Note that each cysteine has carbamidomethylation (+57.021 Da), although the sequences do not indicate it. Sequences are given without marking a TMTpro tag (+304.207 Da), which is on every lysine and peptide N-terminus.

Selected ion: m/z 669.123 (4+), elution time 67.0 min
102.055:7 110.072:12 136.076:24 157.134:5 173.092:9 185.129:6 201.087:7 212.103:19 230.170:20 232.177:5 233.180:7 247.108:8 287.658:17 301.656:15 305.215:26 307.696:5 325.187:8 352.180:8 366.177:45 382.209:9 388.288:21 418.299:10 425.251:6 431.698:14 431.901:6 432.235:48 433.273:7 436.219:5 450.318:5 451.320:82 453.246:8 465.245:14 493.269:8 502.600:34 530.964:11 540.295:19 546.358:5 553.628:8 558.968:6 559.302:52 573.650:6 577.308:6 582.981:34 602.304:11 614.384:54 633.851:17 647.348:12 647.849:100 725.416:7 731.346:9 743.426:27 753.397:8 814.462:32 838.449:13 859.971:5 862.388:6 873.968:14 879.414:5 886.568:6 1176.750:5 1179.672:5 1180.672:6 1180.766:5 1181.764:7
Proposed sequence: CHEMKPNLGAIAEYK, 99%
PTMs: only the fixed ones
Elemental formula: C100[13C]21H196N24[15N]6O32S2
Theoretical neutral mass: 2672.4600 Da
Explained intensity: 76%
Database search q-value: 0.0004
Protein match: Structural maintenance of chromosomes protein 4 (SMC4, Q9NTJ3)
Protein positions: 1083-1097
Protein's organism: Homo sapiens
Neutral mass: 2672.463 Da
Peak identities:
imm(E)	102.055
imm(H)	110.072
imm(Y)	136.076
int. AI-CO	157.134
int. AE-CO	173.092
int. AI	185.129
int. AE	201.087
int. PN	212.103
b2++	301.656
tag ion	305.215
y2++	307.696
int. PNL	325.187
b3++	366.177
int. PNLG	382.209
b4++	431.698
b5+++	432.235
y1+	451.320
int. PNLGA	453.246
b1+	465.245
b7+++	502.600
b8+++	540.295
b9+++	559.302
b10+++	582.981
b2+	602.304
y2+	614.384
b5++	647.849
y3-H2O+	725.416
b3+	731.346
y3+	743.426
b7++	753.397
y4+	814.462
b9++	838.449
b4+	862.388
b10++	873.968

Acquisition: Recorded for this sample: organism: Homo sapiens; influenza A virus; strain: A549; material: cells; fraction: F13. Proteins were cut into peptides with trypsin. Tandem mass spectra were obtained by HCD.